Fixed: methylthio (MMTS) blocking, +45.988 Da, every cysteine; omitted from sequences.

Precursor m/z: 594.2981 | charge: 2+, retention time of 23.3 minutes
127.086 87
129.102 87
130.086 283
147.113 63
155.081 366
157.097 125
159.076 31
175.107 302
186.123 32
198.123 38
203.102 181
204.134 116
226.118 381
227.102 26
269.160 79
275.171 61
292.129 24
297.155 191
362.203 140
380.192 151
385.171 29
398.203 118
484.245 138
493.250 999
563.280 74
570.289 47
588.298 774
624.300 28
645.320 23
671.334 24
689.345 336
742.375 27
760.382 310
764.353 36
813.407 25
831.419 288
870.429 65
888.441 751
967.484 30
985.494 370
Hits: {"TTPGAATPESAGK": "99%"}
Mods: none | Chemical formula: C49H82N14O20 | Matched intensity: 92% | Stretches of unproven order: P8-E9
Peak labels: 127.086 int. PG-CO, 129.102 y1-H2O, 130.086 y1-NH3, 147.113 y1, 155.081 int. PG, 159.076 int. SA, 175.107 a2, 186.123 y2-H2O, 203.102 b2, 204.134 y2, 226.118 int. PGA, 227.102 int. PE, 275.171 y3, 297.155 int. PGAA, 362.203 y4, 385.171 int. PESA, 398.203 int. PGAAT, 484.245 y11-H2O++, 493.250 y11++, 570.289 y6-H2O, 588.298 y6, 671.334 y7-H2O, 689.345 y7, 742.375 y8-H2O, 760.382 y8, 813.407 y9-H2O, 831.419 y9, 870.429 y10-H2O, 888.441 y10, 967.484 y11-H2O, 985.494 y11

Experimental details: The sample analysed here came from Marchantia polymorpha. The protease here was trypsin. Fragmentation was carried out by HCD, with Orbitrap Exploris 480 as the instrument.